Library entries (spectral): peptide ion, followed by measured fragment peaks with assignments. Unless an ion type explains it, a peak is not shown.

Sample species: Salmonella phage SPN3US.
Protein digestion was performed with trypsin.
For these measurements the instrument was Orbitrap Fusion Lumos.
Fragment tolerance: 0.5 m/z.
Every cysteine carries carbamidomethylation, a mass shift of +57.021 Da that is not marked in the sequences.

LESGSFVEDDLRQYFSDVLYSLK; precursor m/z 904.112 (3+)
peak 120.2 / 176 "Imm-F"
peak 136.1 / 114 "Imm-Y"
peak 147.1 / 211 "y1"
peak 215.1 / 1000 "a2"
peak 243.2 / 812 "b2"
peak 260.2 / 270 "y2"
peak 312.2 / 141 "b3-H2O or y5²⁺"
peak 330.1 / 114 "b3"
peak 347.2 / 324 "y3"
peak 510.3 / 246 "y4"
peak 511.3 / 89 "y4 iso1"
peak 593.3 / 99 "a6"
peak 623.3 / 160 "y5"
peak 722.5 / 131 "y6"
peak 816.6 / 231 "y13²⁺"
peak 837.4 / 94 "y7"
peak 874.0 / 212 "y14²⁺"
peak 924.6 / 95 "y8"
peak 931.8 / 84 "y15²⁺"
peak 1234.9 / 426 "y21²⁺"
Assignment confidence: almost certain, 99%

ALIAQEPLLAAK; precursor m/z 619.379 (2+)
peak 129.2 / 111 "y1-H2O"
peak 147.2 / 117 "y1"
peak 157.1 / 840 "a2"
peak 185.2 / 984 "b2"
peak 200.2 / 167 "y2-H2O"
peak 218.3 / 126 "y2"
peak 289.3 / 235 "y3"
peak 298.3 / 426 "b3"
peak 306.7 / 89 "y6²⁺"
peak 341.3 / 51 "a4"
peak 369.3 / 127 "b4"
peak 384.3 / 55 "y4-H2O"
peak 402.4 / 196 "y4"
peak 426.3 / 175 "y8-H2O²⁺"
peak 435.3 / 111 "y8²⁺"
peak 594.5 / 52 "y6-H2O"
peak 595.4 / 66 "y6-NH3"
peak 612.4 / 854 "y6"
peak 613.4 / 92 "y6 iso1"
peak 723.5 / 306 "b7"
peak 741.4 / 383 "y7"
peak 851.5 / 69 "y8-H2O"
peak 852.5 / 261 "y8-NH3"
peak 869.5 / 408 "y8"
peak 940.6 / 1000 "y9"
peak 941.5 / 124 "y9 iso1"
peak 1053.6 / 252 "y10"
Assignment confidence: almost certain, 99%